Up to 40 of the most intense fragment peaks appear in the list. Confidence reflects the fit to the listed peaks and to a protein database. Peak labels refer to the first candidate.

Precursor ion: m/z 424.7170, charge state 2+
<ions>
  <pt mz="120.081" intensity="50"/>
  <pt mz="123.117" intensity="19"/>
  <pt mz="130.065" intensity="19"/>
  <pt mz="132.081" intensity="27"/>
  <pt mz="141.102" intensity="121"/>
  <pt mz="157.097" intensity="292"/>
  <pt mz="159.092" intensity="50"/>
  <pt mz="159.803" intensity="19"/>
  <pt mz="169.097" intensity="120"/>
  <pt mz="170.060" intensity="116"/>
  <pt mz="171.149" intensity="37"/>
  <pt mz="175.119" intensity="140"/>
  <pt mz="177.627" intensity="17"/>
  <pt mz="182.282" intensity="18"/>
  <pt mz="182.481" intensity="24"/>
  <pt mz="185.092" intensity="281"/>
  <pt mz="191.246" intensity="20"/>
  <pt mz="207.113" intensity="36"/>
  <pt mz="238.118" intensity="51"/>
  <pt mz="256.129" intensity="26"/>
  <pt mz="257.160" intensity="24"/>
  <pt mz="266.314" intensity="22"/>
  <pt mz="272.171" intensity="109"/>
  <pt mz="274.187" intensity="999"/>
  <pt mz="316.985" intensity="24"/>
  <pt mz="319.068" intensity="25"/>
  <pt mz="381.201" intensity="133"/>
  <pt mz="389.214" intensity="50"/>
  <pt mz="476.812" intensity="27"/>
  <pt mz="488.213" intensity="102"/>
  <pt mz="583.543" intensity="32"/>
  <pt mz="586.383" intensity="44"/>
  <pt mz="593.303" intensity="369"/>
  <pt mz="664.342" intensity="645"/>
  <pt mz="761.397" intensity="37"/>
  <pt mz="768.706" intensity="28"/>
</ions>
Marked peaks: 175.119 is y1+, 274.187 is y2+, 389.214 is y3+, 593.303 is y5+, 664.342 is y6+, 761.397 is y7+, 381.201 is y7++, 185.092 is b2+, 256.129 is b3+, 257.160 is y2-NH3+, 238.118 is b3-H2O+, 157.097 is a2+, 141.102 is int(PA-CO), 169.097 is int(PA), 488.213 is int(PAGFD), 120.081 is F immonium
Putative peptide: SPAGFDVR
Posterior probability: 99%
Modified residues: none
Chemical formula: C37H57N11O12
Calculated monoisotopic mass: 847.4188 Da
Mass error: +0.7 ppm
Explained intensity: 83%

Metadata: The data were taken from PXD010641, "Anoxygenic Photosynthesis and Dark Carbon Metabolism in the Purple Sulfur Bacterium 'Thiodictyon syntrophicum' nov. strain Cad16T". The sample is from Candidatus Thiodictyon syntrophicum str. Cad16. Sample conditions: strain: Cad16T; genome: GCA_002813775.1; material: cells from in situ dialysis bag culture; medium: autotrophic Pfennig's medium II; setting: Lake Cadagno chemocline, in situ. The peptides result from digestion with trypsin. Note that the data were acquired on Q Exactive with HCD fragmentation.